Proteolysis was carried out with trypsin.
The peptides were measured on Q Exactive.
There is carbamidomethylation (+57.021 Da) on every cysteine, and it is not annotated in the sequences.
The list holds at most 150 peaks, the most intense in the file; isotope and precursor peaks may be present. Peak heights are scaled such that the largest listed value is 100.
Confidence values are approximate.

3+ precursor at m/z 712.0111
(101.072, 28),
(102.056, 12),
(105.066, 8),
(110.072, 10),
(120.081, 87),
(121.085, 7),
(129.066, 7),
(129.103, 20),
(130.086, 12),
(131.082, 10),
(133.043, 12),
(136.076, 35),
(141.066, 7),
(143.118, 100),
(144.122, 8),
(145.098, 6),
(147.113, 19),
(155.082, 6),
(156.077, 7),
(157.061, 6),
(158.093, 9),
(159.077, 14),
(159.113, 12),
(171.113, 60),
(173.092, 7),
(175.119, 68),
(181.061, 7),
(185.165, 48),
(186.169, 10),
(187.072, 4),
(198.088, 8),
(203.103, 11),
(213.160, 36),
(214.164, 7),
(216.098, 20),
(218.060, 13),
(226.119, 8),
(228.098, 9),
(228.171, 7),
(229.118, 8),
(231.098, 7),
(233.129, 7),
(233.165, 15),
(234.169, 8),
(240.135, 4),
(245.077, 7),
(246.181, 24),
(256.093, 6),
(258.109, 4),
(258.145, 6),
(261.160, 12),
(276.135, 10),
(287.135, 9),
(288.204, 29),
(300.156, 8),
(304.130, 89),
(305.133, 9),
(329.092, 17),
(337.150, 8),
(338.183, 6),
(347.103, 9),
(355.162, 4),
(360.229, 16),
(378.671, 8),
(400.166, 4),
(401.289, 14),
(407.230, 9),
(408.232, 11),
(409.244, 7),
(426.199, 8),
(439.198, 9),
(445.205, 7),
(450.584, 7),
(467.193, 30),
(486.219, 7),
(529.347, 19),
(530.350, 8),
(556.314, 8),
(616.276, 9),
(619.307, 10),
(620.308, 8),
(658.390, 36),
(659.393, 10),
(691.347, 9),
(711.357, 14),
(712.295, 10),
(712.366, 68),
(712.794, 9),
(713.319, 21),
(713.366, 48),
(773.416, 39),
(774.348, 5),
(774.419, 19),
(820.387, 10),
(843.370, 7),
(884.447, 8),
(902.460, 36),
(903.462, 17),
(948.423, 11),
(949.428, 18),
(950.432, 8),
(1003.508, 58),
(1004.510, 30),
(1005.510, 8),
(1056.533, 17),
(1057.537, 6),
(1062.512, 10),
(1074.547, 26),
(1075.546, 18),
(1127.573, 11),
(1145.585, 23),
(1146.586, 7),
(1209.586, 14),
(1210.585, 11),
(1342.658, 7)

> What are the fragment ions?
175.119 [y1 +R], 288.204 [y2 +L], 401.289 [y3 +L], 529.347 [y4 +Q], 658.390 [y5 +E], 773.416 [y6 +D], 902.460 [y7 +E], 1003.508 [y8 +T], 1074.547 [y9 +A], 1145.585 [y10 +A], 171.113 [b2 +AV], 300.156 [b3 +E], 616.276 [b6 +GCV], 774.348 [b8 +SA], 158.093 [y1-NH3], 884.447 [y7-H2O], 1056.533 [y9-H2O], 1127.573 [y10-H2O], 1342.658 [y12-H2O], 843.370 [b9-H2O], 143.118 [a2], 240.135 [int VSA-H2O], 258.145 [int VSA], 287.135 [int ASQ], 329.092 [int EGC-H2O], 347.103 [int EGC], 486.219 [int DEQL], 101.072 [imm(Q)], 102.056 [imm(E)], 133.043 [imm(C(cam))], 144.122 [a2 M+1], 530.350 [y4 M+1], 659.393 [y5 M+1], 774.419 [y6 M+1], 903.462 [y7 M+1], 1004.510 [y8 M+1], 1005.510 [y8 M+2], 1057.537 [y9-H2O M+1], 1075.546 [y9 M+1], 1146.586 [y10 M+1]

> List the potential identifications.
{"AVEGCVSASQAATEDEQLLR": 0.99}

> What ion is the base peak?
Assignment for m/z 143.118: a2, i.e. the first 2 residues (AV), charge 1+, minus CO.

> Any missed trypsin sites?
None.